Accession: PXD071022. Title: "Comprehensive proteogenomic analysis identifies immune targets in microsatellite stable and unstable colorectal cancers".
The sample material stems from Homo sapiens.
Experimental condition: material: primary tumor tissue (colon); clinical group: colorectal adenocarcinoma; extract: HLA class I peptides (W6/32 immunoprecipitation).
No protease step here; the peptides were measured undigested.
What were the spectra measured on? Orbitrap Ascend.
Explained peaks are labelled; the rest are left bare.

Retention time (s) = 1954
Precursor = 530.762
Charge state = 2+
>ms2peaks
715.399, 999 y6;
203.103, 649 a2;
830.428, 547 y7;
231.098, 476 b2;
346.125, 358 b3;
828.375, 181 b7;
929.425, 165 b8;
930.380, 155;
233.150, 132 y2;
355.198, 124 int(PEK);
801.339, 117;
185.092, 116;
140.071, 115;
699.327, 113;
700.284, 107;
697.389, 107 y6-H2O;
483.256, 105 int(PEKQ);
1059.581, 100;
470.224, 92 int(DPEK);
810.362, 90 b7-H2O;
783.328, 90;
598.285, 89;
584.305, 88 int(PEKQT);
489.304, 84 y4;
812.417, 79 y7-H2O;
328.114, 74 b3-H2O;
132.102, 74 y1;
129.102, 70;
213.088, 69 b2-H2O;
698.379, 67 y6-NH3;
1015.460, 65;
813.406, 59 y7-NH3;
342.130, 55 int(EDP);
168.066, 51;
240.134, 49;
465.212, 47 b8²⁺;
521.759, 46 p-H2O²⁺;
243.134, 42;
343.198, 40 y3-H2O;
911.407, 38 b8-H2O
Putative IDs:
1) TEDPEKQTL (0.99)
PTMs: none
Formula: C44H73N11O19
Intensity explained: 79%
Bonds covered: 5 of 8
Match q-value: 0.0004
Species: Homo sapiens
Observed mass: 1059.509 Da
Order not fixed by the main ion series: T1-E2, P4-E5, K6-Q7